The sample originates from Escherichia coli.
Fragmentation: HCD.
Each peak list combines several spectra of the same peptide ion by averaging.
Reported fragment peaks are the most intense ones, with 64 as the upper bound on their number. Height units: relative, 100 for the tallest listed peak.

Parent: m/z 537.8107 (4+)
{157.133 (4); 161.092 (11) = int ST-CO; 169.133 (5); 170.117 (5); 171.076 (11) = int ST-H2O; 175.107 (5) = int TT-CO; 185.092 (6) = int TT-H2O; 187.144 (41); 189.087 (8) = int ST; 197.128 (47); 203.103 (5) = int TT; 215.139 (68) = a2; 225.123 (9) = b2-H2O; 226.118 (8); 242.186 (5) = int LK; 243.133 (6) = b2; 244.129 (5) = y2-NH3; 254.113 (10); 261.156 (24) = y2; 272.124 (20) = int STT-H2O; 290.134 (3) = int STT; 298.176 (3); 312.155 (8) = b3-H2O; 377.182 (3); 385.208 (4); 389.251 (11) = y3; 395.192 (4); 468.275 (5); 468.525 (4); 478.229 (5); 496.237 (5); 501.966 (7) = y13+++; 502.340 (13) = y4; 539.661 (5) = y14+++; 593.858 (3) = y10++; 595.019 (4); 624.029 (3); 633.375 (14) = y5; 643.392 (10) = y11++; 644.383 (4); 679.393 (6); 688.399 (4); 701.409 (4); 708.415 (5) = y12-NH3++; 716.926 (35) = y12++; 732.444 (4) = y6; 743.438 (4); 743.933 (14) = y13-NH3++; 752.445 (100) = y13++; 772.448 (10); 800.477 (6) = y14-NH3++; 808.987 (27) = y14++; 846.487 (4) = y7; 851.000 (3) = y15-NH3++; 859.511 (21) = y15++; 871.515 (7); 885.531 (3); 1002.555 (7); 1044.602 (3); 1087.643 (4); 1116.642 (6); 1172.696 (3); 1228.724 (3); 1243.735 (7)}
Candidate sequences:
#1 EISTTIAFVRALNVMLKNK (very high)
Modifications: none | Theoretical neutral mass: 2147.2136 Da | Share of listed intensity explained: 67% | Cleavages seen: 13 of 18 | Order not fixed by the main ion series: E1-I2, S3-T4, R10-L12, N18-K19